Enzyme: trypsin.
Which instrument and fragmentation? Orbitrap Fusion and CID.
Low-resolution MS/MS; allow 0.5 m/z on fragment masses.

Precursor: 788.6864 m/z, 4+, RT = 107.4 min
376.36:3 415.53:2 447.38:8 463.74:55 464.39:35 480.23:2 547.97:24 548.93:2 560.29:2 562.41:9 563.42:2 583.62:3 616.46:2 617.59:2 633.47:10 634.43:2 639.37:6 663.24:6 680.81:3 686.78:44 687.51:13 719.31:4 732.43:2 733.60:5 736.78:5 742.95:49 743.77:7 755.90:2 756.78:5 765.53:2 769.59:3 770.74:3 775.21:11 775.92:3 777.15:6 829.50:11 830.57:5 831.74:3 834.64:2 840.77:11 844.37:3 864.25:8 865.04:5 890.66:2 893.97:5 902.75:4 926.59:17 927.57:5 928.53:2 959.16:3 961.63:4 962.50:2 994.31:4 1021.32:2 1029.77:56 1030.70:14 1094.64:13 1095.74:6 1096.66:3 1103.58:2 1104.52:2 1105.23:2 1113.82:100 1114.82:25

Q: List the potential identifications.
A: [+229.1629]-FIESAHTELAK[+229.1629]DDAAPAPPVADAK[+229.1629]
Confidence: firm

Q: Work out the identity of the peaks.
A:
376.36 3 y1
415.53 2 unknown
447.38 8 y2
463.74 55 y7(2+)
464.39 35 unknown
480.23 2 unknown
547.97 24 y9(2+)
548.93 2 unknown
560.29 2 unknown
562.41 9 y3
563.42 2 y3 13C
583.62 3 unknown
616.46 2 unknown
617.59 2 unknown
633.47 10 y4
634.43 2 y4 13C
639.37 6 unknown
663.24 6 unknown
680.81 3 unknown
686.78 44 b15(3+)
687.51 13 unknown
719.31 4 unknown
732.43 2 y5
733.60 5 unknown
736.78 5 unknown
742.95 49 b17(3+)
743.77 7 unknown
755.90 2 unknown
756.78 5 unknown
765.53 2 unknown
769.59 3 unknown
770.74 3 unknown
775.21 11 b18(3+)
775.92 3 unknown
777.15 6 unknown
829.50 11 y6
830.57 5 y6 13C
831.74 3 unknown
834.64 2 unknown
840.77 11 b20(3+)
844.37 3 unknown
864.25 8 b21(3+)
865.04 5 unknown
890.66 2 unknown
893.97 5 unknown
902.75 4 unknown
926.59 17 y7
927.57 5 y7 13C
928.53 2 unknown
959.16 3 unknown
961.63 4 unknown
962.50 2 unknown
994.31 4 unknown
1021.32 2 unknown
1029.77 56 b15(2+)
1030.70 14 unknown
1094.64 13 y9
1095.74 6 y9 13C
1096.66 3 unknown
1103.58 2 unknown
1104.52 2 unknown
1105.23 2 unknown
1113.82 100 b17(2+)
1114.82 25 unknown

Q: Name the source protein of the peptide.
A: A-kinase anchor protein 1, mitochondrial (AKAP1, Q92667), residues 271 to 294.

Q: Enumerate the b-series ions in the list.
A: b15, b17, b18, b20 and b21.